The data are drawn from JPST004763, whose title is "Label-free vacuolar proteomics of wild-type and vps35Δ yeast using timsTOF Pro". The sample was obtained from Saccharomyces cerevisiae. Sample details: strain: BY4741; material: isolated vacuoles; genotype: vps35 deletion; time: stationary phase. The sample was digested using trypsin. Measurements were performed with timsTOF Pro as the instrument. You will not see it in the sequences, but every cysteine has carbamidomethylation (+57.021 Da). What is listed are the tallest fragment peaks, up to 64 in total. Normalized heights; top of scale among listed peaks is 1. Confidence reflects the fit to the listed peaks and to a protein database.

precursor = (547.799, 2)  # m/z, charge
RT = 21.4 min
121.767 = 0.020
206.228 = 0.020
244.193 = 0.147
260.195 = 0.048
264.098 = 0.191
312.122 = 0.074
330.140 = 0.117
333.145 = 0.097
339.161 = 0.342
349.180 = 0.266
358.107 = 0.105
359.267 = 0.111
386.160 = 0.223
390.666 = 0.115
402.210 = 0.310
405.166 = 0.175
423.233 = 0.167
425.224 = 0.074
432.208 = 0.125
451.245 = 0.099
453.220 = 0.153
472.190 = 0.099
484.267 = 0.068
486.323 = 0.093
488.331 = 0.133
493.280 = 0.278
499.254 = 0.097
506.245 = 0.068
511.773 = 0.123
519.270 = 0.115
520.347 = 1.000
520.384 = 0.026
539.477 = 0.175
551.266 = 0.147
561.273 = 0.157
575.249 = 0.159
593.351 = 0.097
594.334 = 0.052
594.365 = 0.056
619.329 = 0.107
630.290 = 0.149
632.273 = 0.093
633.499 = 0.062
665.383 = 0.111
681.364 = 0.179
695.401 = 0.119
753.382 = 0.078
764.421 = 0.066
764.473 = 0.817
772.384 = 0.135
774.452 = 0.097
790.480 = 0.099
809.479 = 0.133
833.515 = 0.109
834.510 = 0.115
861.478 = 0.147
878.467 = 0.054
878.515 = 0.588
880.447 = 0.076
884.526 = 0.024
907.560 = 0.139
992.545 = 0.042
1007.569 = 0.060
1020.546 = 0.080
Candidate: SENMLFILK
Estimated confidence: 98%
Other candidates: none
Molecular formula: C50H83N11O14S
Calculated monoisotopic mass: 1093.5842 Da
Matched intensity: 30%
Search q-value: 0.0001
Fragment assignments: 260.20 (y2) | 506.25 (internal-NMLF) | 520.35 (y4) | 575.25 (b5) | 764.47 (y6) | 861.48 (y7-NH3) | 878.52 (y7) | 1007.57 (y8)